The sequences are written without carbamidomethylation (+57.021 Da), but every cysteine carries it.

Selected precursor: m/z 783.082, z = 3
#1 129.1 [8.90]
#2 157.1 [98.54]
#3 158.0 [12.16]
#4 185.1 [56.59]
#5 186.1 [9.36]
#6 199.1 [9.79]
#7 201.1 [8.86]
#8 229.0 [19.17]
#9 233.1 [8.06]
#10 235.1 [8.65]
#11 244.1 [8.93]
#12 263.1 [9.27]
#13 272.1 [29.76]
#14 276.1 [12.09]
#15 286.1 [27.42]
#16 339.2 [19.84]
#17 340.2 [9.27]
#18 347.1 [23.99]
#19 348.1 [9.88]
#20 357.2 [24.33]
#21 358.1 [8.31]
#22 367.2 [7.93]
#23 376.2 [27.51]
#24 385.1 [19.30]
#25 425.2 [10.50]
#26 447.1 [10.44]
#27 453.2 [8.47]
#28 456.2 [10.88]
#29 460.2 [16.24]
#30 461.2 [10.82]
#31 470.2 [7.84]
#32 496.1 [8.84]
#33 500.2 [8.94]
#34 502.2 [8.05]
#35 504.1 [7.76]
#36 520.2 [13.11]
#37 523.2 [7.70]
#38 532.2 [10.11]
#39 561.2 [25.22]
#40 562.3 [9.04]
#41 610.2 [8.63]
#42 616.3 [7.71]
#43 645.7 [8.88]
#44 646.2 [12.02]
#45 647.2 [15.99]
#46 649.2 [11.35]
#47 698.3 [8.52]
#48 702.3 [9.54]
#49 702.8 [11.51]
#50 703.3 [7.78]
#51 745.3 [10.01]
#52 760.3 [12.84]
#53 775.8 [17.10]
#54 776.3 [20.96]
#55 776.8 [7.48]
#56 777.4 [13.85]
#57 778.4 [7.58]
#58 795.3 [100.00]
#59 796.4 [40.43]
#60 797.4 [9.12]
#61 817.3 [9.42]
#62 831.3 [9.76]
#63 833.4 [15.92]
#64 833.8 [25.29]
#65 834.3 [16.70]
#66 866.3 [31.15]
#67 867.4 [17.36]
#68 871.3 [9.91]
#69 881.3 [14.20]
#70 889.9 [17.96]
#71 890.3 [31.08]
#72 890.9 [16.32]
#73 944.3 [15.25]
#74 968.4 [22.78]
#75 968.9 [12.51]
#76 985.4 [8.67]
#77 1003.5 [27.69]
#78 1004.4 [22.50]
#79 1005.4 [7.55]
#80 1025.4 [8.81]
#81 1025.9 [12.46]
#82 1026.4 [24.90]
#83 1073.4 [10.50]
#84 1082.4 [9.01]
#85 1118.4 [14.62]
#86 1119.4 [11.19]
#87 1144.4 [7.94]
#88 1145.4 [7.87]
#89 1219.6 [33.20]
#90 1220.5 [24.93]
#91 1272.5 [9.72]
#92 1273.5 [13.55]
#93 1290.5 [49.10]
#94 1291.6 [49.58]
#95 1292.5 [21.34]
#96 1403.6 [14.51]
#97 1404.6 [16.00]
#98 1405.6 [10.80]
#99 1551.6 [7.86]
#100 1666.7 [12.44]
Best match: ALLDGVIDFIATDHAPHTLAEK
Reliability: 0.99
Close rivals: none
Chemical formula: C106H167N27O33; Theoretical neutral mass: 2346.2220 Da; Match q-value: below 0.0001; Protein match: Dihydroorotase, multifunctional complex type (Tery_2177, Q113B6); Residues: 294-315; Protein's organism: Trichodesmium erythraeum; Neutral mass: 2346.224 Da
Annotation: 157.1 [a2] | 185.1 [b2] | 276.1 [y2] | 347.1 [y3] | 385.1 [a4] | 460.2 [y4] | 470.2 [b5] | 502.2 [y9(2+)] | 561.2 [y5] | 562.3 [y5 13C] | 610.2 [y11(2+)] | 645.7 [y12(2+) or y18(3+)] | 698.3 [y6] | 702.8 [y13(2+)] | 775.8 [y14(2+)] | 795.3 [y7] | 796.4 [y7 13C] | 833.8 [y15(2+)] | 866.3 [y8] | 867.4 [y8 13C] | 890.3 [y16(2+)] | 944.3 [b9 or b18(2+)] | 968.4 [y18(2+)] | 1003.5 [y9] | 1004.4 [y9 13C] | 1025.9 [y19(2+)] | 1118.4 [y10] | 1119.4 [y10 13C] | 1219.6 [y11] | 1220.5 [y11 13C] | 1273.5 [y12-NH3] | 1290.5 [y12] | 1291.6 [y12 13C] | 1403.6 [y13] | 1404.6 [y13 13C]

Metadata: The sample was prepared from Trichodesmium erythraeum IMS101. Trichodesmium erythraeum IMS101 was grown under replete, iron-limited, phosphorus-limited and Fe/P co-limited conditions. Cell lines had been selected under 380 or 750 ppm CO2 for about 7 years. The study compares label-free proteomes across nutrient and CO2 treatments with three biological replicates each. Conditions of this sample: strain: IMS101. Digestion: trypsin. The data come from Orbitrap Fusion. MS2 resolution: low (0.5 m/z tolerance).